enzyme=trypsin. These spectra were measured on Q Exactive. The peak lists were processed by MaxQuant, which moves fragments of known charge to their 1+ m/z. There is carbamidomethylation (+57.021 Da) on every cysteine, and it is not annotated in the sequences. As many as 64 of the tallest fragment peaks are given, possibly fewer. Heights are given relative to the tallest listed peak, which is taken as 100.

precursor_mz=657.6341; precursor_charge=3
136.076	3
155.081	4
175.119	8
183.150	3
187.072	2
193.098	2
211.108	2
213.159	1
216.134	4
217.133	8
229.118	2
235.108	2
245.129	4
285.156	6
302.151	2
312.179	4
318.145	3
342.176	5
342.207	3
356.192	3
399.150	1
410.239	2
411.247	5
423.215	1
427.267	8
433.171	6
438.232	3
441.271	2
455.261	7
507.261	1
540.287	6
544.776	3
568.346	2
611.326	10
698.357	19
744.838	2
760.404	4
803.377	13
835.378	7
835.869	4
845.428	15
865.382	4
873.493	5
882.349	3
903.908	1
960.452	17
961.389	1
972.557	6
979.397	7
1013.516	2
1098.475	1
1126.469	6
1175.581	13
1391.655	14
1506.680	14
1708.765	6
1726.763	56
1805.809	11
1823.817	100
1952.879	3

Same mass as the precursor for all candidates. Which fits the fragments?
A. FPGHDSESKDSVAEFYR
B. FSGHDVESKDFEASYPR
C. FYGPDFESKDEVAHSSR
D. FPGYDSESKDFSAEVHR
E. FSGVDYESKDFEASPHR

Selected: D, FPGYDSESKDFSAEVHR.

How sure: high
Ion assignments: 175.119 (y1), 312.179 (y2), 411.247 (y3), 540.287 (y4), 611.326 (y5), 698.357 (y6), 845.428 (y7), 423.215 (y7^2), 960.452 (y8), 544.776 (y9^2), 1175.581 (y10), 1391.655 (y12), 1506.680 (y13), 835.378 (y14^2), 1726.763 (y15), 1823.817 (y16), 245.129 (b2), 302.151 (b3), 1126.469 (b10), 744.838 (y13-H2O^2), 1708.765 (y15-H2O), 1805.809 (y16-H2O), 903.908 (y16-NH3^2), 217.133 (a2), 1098.475 (a10), 155.081 (internal PG), 211.108 (internal EV-H2O), 216.134 (internal SK), 229.118 (internal EV), 235.108 (internal FS), 318.145 (internal PGY), 433.171 (internal PGYD), 136.076 (imm(Y))